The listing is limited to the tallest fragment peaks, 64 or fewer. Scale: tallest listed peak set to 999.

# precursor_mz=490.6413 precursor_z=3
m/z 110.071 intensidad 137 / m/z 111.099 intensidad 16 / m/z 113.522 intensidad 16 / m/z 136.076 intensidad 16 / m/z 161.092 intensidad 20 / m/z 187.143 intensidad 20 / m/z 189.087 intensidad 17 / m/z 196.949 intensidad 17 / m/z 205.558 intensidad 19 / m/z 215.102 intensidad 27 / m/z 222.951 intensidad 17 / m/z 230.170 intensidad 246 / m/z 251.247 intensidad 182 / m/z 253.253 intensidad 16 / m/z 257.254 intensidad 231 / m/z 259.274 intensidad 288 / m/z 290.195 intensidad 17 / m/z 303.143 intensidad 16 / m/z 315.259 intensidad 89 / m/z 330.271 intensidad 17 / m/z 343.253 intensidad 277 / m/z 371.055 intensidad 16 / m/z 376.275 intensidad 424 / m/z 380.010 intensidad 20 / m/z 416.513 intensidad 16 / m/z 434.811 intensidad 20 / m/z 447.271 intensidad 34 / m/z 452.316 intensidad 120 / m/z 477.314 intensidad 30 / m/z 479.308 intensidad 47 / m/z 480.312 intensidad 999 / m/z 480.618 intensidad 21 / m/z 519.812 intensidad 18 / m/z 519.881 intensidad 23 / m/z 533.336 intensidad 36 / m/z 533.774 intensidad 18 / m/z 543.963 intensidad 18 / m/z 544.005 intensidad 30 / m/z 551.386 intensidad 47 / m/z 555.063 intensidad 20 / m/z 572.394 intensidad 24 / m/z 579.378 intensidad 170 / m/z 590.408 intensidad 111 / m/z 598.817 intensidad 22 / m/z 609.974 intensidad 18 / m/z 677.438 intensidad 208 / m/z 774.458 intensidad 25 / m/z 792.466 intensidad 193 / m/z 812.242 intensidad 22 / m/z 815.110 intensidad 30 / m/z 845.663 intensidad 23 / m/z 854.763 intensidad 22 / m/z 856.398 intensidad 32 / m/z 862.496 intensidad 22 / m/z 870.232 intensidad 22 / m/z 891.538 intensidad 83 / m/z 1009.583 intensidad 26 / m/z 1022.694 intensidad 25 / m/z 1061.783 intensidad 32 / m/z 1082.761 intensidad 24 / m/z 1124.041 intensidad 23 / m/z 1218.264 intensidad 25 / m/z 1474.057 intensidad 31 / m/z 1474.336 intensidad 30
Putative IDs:
  (tmt)-LHVVDSTIK(tmt) - secure, 99%
Modifications: a TMT 6/10/11-plex tag on the N-terminus and a TMT 6/10/11-plex tag on K9
Formula: C61[13C]8H118N14[15N]2O18
Calculated mass: 1468.9019 Da
Intensity explained: 66%
Bond coverage: 7 of 8
From protein: Tubulin-folding cofactor B (MGAL_10B078236, A0A8B6E569)
Taxon: Mytilus galloprovincialis
Order not fixed by the main ion series: T7-I8
Ions assigned: [(110.071, "imm. H"), (161.092, "int ST-CO"), (189.087, "int ST"), (215.102, "int VD"), (230.170, "tag ion"), (290.195, "b3++"), (315.259, "a1"), (343.253, "b1"), (376.275, "y1"), (452.316, "a2"), (480.312, "b2"), (551.386, "a3"), (572.394, "y3-H2O"), (579.378, "b3"), (590.408, "y3"), (677.438, "y4"), (774.458, "y5-H2O"), (792.466, "y5"), (862.496, "b6-H2O"), (891.538, "y6")]

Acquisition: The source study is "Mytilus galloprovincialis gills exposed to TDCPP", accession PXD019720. Species: Mytilus galloprovincialis. The sample: run type: fraction series; material: gills; mixed conditions: control, solvent control (acetone) and TDCPP 10 µg/L at 7 and 28 days; extract: high pH reversed-phase peptide fraction; fraction: fraction 6. Digestion was done with trypsin. What were the spectra measured on? LTQ Orbitrap Elite.